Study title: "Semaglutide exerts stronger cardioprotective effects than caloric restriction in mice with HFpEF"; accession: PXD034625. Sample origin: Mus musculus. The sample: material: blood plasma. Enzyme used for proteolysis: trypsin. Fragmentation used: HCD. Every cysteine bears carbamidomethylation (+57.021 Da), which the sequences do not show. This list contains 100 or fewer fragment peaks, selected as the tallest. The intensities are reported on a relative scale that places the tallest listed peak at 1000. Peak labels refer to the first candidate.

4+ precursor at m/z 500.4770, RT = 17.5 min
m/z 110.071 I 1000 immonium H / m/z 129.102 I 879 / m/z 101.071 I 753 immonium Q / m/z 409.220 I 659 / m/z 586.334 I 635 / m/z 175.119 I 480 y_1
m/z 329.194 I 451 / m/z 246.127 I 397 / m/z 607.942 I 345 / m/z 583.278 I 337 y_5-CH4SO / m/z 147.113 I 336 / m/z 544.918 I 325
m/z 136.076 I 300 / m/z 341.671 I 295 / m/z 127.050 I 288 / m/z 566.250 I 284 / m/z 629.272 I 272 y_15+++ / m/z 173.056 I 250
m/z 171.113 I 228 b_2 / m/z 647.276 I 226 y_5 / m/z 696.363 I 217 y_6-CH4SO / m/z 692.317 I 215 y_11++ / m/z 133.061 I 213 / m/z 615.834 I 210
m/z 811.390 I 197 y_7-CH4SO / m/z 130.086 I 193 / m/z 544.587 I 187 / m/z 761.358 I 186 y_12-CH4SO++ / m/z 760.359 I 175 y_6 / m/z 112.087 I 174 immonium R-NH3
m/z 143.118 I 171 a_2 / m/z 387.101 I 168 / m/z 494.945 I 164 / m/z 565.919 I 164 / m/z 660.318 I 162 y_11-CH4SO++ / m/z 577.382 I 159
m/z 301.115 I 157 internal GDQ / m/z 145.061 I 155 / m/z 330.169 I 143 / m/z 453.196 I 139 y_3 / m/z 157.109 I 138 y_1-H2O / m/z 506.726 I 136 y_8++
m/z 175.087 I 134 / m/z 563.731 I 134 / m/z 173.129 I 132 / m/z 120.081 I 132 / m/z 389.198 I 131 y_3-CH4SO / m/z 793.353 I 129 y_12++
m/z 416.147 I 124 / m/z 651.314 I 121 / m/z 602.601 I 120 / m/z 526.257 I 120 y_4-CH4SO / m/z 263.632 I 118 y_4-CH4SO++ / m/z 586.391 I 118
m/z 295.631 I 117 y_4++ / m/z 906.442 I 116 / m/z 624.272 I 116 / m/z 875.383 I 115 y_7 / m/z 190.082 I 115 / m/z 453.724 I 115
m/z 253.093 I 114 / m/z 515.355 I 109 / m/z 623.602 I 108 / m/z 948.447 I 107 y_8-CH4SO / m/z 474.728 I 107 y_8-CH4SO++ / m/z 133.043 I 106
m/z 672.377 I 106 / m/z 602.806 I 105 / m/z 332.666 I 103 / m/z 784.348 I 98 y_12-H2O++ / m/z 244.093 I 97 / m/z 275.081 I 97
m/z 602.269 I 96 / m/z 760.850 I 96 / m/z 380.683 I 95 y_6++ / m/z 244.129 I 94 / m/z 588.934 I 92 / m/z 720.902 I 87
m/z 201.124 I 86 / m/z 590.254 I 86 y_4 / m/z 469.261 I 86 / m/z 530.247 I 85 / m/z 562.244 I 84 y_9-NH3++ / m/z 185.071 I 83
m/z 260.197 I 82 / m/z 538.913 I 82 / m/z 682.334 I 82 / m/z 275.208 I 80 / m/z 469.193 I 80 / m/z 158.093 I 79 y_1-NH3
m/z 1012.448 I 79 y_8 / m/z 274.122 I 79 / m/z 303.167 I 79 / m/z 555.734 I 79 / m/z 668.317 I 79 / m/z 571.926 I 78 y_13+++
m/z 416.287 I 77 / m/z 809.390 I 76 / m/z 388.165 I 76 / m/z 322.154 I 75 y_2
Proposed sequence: IGDQW(+15.99)DKQHDLGHMM(+15.99)R (75%) or IGDQW(+15.99)DKQHDLGHM(+15.99)MR (10%)
Positional isomers that this scan does not fully resolve.
Protein's organism: Mus musculus | Precursor neutral mass: 1997.879 Da